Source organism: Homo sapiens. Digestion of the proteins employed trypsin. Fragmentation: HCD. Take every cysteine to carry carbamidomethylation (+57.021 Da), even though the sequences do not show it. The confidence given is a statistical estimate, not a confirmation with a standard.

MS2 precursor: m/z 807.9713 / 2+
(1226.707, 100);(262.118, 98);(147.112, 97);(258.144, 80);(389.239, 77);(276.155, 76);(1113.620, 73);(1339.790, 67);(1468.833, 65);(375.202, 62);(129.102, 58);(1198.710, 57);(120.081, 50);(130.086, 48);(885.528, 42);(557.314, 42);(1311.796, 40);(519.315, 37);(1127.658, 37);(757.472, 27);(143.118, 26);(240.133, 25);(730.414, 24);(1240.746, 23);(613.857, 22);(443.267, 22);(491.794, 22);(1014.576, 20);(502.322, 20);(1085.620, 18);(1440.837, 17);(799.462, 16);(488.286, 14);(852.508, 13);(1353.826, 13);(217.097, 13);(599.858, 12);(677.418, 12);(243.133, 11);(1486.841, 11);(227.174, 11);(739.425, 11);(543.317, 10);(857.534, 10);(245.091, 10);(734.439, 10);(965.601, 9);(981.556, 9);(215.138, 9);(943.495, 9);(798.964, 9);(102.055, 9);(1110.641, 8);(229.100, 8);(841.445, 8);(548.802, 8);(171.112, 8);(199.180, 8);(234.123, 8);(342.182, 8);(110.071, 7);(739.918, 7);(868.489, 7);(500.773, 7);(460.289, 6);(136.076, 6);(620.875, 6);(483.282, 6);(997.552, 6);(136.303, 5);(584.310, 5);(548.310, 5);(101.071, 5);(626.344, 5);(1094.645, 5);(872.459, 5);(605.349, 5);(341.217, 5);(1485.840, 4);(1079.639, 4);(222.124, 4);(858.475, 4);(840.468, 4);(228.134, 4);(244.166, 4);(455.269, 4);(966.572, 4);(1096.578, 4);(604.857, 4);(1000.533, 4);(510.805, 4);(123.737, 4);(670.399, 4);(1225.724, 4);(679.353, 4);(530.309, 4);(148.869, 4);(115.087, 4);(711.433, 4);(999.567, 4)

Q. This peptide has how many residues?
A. Length: 13 residues.

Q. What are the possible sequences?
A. FNLILRQPMILEK
How sure: high
Not ruled out: -

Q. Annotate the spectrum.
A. 147.112 [y1+] | 276.155 [y2+] | 389.239 [y3+] | 502.322 [y4+] | 730.414 [y6+] | 858.475 [y7+] | 1014.576 [y8+] | 1127.658 [y9+] | 1240.746 [y10+] | 620.875 [y10++] | 1353.826 [y11+] | 677.418 [y11++] | 734.439 [y12++] | 262.118 [b2+] | 375.202 [b3+] | 488.286 [b4+] | 757.472 [b6+] | 885.528 [b7+] | 443.267 [b7++] | 491.794 [b8++] | 1113.620 [b9+] | 557.314 [b9++] | 1226.707 [b10+] | 613.857 [b10++] | 1339.790 [b11+] | 670.399 [b11++] | 1468.833 [b12+] | 129.102 [y1-H2O+] | 130.086 [y1-NH3+] | 258.144 [y2-H2O+] | 840.468 [y7-H2O+] | 841.445 [y7-NH3+] | 997.552 [y8-NH3+] | 1110.641 [y9-NH3+] | 245.091 [b2-NH3+] | 483.282 [b8-NH3++] | 548.310 [b9-H2O++] | 548.802 [b9-NH3++] | 604.857 [b10-H2O++] | 605.349 [b10-NH3++] | 234.123 [a2+] | 460.289 [a4+] | 857.534 [a7+] | 1085.620 [a9+] | 1198.710 [a10+] | 1311.796 [a11+] | 1440.837 [a12+] | 798.964 [precursor-H2O++] | 799.462 [precursor-NH3++] | 199.180 [internal-LI-CO] | 215.138 [internal-LE-CO] | 227.174 [internal-LI] | 228.134 [internal-NL] | 229.100 [internal-PM] | 243.133 [internal-LE] | 341.217 [internal-NLI] | 342.182 [internal-PMI] | 455.269 [internal-PMIL] | 584.310 [internal-PMILE] | 101.071 [imm(Q)] | 102.055 [imm(E)] | 120.081 [imm(F)]

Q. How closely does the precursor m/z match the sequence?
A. Theory gives m/z 807.9736; the error is then -2.9 ppm.

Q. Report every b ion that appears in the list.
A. b2, b3, b4, b6, b7, b8, b9, b10, b11 and b12.